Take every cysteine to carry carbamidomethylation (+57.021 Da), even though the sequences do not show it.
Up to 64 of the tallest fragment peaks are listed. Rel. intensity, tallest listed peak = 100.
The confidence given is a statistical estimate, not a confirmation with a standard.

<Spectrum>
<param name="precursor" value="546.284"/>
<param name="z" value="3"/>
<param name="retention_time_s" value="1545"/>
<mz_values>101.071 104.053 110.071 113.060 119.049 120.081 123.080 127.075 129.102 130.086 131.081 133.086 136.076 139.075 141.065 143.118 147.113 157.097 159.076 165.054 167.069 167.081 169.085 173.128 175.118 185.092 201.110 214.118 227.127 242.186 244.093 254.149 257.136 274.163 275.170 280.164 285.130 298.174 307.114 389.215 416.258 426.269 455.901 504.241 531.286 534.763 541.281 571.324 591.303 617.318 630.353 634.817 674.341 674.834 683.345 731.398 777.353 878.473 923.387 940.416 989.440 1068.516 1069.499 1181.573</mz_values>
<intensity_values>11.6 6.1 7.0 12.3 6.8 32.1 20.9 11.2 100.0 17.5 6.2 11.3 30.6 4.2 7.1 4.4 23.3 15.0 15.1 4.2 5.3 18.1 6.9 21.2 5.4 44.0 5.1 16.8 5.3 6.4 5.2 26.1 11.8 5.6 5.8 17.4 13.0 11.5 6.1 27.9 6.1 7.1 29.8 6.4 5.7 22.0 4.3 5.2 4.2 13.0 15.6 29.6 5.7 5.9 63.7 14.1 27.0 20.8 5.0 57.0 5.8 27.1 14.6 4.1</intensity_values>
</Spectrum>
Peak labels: 147.113 is y1 +K, 275.170 is y3 +GA, 389.215 is y4 +N, 504.241 is y5 +D, 617.318 is y6 +L, 777.353 is y7 +C, 940.416 is y8 +Y, 1068.516 is y9 +K, 534.763 is y9^2, 591.303 is y10^2 +I, 634.817 is y11^2 +S, 683.345 is y12^2 +P, 455.901 is y12^3, 159.076 is b2 +AS, 129.102 is y1-18, 130.086 is y1-17, 923.387 is y8-17, 674.341 is y12-18^2, 674.834 is y12-17^2, 141.065 is b2-18, 254.149 is b3-18, 131.081 is a2, 157.097 is PS-28 internal, 167.081 is PS-18 internal, 185.092 is PS internal, 242.186 is IK internal, 280.164 is SIP-18 internal, 298.174 is SIP internal, 426.269 is PSIK internal, 136.076 is immonium Y
Candidates:
- ASIPSIKYCLDNGAK - confident
Modifications: only the fixed ones
Bond coverage: 12 of 14
Species: Homo sapiens
Observed mass: 1635.830 Da

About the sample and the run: The sample was sourced from Homo sapiens. Sample details: material: ejaculated spermatozoa. Enzyme used for proteolysis: trypsin. The fragmentation method was HCD.